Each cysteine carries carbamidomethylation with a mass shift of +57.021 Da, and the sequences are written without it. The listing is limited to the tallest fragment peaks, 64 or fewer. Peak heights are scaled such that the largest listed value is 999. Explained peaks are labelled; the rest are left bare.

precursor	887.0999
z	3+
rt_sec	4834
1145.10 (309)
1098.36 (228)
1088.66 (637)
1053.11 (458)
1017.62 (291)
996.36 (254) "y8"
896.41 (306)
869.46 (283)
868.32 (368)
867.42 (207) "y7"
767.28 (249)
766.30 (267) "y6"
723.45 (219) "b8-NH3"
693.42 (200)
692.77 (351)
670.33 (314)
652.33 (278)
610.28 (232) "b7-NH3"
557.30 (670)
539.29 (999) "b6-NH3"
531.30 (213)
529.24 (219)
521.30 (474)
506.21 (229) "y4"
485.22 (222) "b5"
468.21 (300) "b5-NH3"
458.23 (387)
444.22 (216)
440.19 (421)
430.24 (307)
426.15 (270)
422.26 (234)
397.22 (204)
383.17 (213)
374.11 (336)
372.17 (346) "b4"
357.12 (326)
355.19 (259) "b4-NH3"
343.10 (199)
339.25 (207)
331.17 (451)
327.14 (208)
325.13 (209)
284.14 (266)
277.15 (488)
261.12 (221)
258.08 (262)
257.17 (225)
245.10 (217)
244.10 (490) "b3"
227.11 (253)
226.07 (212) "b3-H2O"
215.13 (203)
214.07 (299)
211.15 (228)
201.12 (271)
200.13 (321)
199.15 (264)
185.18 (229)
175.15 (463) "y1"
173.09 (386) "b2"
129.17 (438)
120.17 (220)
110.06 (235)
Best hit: DGAQLAALRPEIAQQTETMEEAMR - 90%
Mods: none | Precursor error: +1.4 ppm | Cleavages seen: 9 of 23 | Measured neutral mass: 2658.278 Da | Stretches of unproven order: D1-G2, A6-T16, M19-E20, E21-M23

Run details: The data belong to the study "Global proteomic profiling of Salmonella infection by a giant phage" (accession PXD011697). The origin of the sample is Salmonella phage SPN3US. The sample: material: cells; medium: M9CA medium with glucose. Cleaved with trypsin. Instrument for these spectra: Orbitrap Fusion Lumos. Expect fragment mass errors of up to 0.5 m/z.